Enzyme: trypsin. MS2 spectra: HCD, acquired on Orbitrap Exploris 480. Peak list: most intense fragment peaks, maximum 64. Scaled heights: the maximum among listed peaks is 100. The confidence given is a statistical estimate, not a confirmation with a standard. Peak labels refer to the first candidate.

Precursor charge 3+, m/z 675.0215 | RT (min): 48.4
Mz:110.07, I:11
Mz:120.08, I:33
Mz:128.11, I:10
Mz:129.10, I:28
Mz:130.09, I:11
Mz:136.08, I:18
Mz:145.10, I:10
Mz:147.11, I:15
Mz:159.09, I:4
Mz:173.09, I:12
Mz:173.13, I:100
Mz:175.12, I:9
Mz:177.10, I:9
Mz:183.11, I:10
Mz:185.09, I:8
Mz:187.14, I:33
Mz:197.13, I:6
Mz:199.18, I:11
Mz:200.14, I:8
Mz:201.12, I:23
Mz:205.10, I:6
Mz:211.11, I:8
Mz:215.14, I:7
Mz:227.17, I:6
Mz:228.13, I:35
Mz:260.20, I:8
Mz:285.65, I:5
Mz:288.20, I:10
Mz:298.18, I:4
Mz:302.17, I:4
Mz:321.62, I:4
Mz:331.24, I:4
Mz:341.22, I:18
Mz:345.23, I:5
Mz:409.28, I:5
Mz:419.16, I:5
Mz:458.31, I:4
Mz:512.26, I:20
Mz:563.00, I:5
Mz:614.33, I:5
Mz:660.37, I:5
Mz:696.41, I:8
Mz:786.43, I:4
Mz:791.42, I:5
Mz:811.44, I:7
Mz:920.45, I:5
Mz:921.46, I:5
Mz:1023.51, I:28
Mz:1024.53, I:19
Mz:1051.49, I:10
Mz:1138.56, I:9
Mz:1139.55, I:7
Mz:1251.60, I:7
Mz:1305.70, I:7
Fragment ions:
175.12 y1
288.20 y2
345.23 y3
458.31 y4
696.41 y6
811.44 y7
1023.51 y9
512.26 y9^2
1138.56 y10
228.13 b2
341.22 b3
211.11 b2-NH3
200.14 a2
110.07 imm. H
120.08 imm. F
What it could be: {"INLILNGFDPDDTHLGLR": "confident, 99%"}
Elemental formula: C90H143N25O28 | Mass error: -5.3 ppm | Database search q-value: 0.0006